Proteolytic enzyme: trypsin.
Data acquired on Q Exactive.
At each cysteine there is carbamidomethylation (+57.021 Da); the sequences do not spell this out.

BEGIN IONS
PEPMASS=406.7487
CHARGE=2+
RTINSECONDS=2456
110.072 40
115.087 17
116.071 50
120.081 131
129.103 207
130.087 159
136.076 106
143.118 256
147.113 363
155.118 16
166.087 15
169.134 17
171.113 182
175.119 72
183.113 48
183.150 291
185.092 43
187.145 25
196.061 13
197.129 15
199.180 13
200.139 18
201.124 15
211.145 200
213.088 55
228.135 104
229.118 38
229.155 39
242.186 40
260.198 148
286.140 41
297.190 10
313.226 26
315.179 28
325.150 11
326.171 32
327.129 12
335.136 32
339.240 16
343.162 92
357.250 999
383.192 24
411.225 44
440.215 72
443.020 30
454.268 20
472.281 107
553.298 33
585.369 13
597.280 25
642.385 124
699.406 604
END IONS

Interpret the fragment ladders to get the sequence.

The precursor at m/z 406.7487 with charge 2+ has a neutral mass of 811.483 Da.

y ions: C-terminus first, starting mass water plus a proton (19.018):
y1 147.113: +128.095 = K
y2 260.198: +113.085 = L/I
y3 357.250: +97.052 = P
y4 472.281: +115.031 = D
y5 585.369: +113.088 = L/I
y6 642.385: +57.016 = G
y7 699.406: +57.021 = G
Spacing between the final y ion and MH+: 113.08 = L/I

b ions in order from the N-terminus, measured from a proton (1.007):
b2 171.113: +170.106 = tentatively A + V, or G + L/I, order unknown
b3 228.135: +57.022 = G
b 553.298: +325.163 = residues not identified by this step
From the final b ion to the full peptide (MH+, water subtracted): 241.18 = tentatively K + L/I, order unknown

The matched peptide is LGGIDPLK, calculated mass 811.480 Da. Note that the steps do not separate L from I.

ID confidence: firm
Peaks accounted for:
129.103,y1-H2O
130.087,y1-NH3
143.118,a2
147.113,y1
171.113,b2
183.150,internal PL-CO
185.092,internal DP-CO
200.139,a3
201.124,internal ID-CO
211.145,internal PL
213.088,internal DP
228.135,b3
229.118,internal ID
242.186,y2-H2O
260.198,y2
286.140,internal GID
326.171,internal IDP
339.240,y3-H2O
343.162,internal GGID
357.250,y3
383.192,internal GIDP
454.268,y4-H2O
472.281,y4
553.298,b6
585.369,y5
642.385,y6
699.406,y7